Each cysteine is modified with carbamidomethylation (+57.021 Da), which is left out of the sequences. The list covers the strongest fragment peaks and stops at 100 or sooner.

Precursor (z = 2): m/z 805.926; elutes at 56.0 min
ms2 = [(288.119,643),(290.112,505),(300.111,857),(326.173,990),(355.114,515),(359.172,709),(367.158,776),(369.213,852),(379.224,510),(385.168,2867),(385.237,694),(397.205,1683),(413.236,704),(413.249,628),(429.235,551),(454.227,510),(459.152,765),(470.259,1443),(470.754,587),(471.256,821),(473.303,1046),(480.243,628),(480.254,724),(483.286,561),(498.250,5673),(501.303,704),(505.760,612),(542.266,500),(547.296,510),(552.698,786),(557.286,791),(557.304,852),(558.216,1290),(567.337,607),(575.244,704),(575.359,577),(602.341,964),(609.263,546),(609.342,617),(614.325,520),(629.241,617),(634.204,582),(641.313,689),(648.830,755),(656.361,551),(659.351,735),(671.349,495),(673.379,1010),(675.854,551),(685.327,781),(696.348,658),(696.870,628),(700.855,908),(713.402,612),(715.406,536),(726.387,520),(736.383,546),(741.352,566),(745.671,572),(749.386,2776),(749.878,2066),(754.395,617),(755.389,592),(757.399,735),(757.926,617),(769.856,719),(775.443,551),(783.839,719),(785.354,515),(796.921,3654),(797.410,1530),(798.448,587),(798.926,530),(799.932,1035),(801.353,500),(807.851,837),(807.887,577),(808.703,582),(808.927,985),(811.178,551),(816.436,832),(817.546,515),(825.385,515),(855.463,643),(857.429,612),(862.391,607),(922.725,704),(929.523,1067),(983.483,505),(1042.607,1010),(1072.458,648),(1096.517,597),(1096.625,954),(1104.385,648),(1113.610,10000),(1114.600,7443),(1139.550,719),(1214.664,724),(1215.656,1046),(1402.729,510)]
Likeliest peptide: LPDATPTELAELVNK (0.99)
Modified residues: none
Chemical formula: C71H119N17O25
Share of listed intensity explained: 39%
Bond coverage: 10 of 14
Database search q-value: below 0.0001
Peaks accounted for: 473.303: y4, 602.341: y5, 673.379: y6, 1113.610: y10, 557.304: y10^2, 1214.664: y11, 700.855: y13^2, 749.386: y14^2, 326.173: b3, 397.205: b4, 498.250: b5, 696.348: b7, 825.385: b8, 656.361: y6-NH3, 480.243: b5-H2O, 470.259: a5, 796.921: precursor-H2O^2, 797.410: precursor-NH3^2, 385.168: internal PDAT, 413.236: internal AELV

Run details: Sample conditions: organism: Macaca fascicularis; material: sperm. Proteolysis: trypsin. The instrument was timsTOF Pro.